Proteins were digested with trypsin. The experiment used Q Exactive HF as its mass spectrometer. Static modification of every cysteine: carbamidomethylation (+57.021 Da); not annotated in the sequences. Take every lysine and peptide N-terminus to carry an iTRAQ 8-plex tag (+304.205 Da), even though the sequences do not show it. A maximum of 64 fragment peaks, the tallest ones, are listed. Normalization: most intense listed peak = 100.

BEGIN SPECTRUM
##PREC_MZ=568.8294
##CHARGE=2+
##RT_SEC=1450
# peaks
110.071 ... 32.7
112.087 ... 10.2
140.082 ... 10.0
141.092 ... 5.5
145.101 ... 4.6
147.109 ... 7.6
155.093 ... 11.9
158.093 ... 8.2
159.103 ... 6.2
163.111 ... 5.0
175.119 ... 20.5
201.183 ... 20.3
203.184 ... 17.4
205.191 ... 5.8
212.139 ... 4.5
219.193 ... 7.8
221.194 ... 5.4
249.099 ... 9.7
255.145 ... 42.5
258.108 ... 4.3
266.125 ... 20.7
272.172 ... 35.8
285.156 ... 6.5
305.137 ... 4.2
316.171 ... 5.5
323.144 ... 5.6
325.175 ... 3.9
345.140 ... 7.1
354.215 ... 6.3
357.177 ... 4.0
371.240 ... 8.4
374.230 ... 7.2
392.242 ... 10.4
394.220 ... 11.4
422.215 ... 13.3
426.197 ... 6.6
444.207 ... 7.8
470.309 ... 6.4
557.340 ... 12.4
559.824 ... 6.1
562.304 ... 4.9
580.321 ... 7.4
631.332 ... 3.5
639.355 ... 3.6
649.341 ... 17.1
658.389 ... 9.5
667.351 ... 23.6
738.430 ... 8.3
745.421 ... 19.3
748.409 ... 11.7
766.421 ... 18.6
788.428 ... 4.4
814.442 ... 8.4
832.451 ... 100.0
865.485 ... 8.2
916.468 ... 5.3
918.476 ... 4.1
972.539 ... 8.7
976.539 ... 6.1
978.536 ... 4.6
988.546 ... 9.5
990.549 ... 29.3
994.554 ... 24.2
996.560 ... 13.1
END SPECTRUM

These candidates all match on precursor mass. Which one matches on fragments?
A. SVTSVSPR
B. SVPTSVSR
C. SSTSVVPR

Option C, SSTSVVPR.

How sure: 99%
Peak annotations:
ion	m/z
imm. R-NH3	112.087
y1-NH3	158.093
y1	175.119
y2-NH3	255.145
y2	272.172
y3-NH3	354.215
y3	371.240
b1	392.242
y4	470.309
y5	557.340
precursor-H2O²⁺	559.824
b3-H2O	562.304
b3	580.321
b4-H2O	649.341
y6	658.389
b4	667.351
a5	738.430
y7	745.421
b5-H2O	748.409
b5	766.421
b6	865.485